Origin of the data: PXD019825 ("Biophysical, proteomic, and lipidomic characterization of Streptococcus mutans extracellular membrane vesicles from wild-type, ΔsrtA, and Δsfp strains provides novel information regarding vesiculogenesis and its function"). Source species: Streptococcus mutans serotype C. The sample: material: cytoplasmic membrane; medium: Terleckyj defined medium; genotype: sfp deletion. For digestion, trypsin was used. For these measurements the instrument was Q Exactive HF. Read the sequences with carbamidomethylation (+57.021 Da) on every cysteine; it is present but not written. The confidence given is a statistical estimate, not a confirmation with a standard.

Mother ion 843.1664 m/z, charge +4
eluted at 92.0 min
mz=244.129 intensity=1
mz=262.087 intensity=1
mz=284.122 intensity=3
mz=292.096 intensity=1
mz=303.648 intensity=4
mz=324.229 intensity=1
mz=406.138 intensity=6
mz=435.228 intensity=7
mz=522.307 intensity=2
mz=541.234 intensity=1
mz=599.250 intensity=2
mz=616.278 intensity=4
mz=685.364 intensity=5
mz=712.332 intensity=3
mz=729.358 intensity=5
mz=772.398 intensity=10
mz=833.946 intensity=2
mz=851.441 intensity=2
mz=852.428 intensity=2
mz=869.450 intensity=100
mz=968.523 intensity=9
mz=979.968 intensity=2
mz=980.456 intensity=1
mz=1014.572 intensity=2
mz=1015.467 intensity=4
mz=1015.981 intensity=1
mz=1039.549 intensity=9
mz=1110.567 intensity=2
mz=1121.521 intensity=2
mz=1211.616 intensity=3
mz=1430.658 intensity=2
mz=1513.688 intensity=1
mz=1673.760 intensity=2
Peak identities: 522.307: y4, 685.364: y5 +Y, 772.398: y6 +S, 869.450: y7 +P, 435.228: y7++, 968.523: y8 +V, 1039.549: y9 +A, 292.096: b3 +SGM[Oxidation], 406.138: b4 +N, 616.278: b6 +PL, 729.358: b7 +I, 979.968: b18++, 851.441: y7-H2O, 852.428: y7-NH3, 599.250: b6-NH3, 712.332: b7-NH3, 1121.521: b21-H2O++, 244.129: internal TAA, 262.087: internal M[Oxidation]N, 324.229: internal PLI
Shortlist:
1) SGM[Oxidation]NPLITNSLVNRTDDNAETAAVPSYSFIR, probable
Modified residues: oxidation on M3
Elemental formula: C143H229N41O51S
Calculated mass: 3368.6307 Da
Intensity explained: 86%
Order not fixed by the main ion series: S1-M3, P5-L6, T8-N18, A19-A22, S28-R31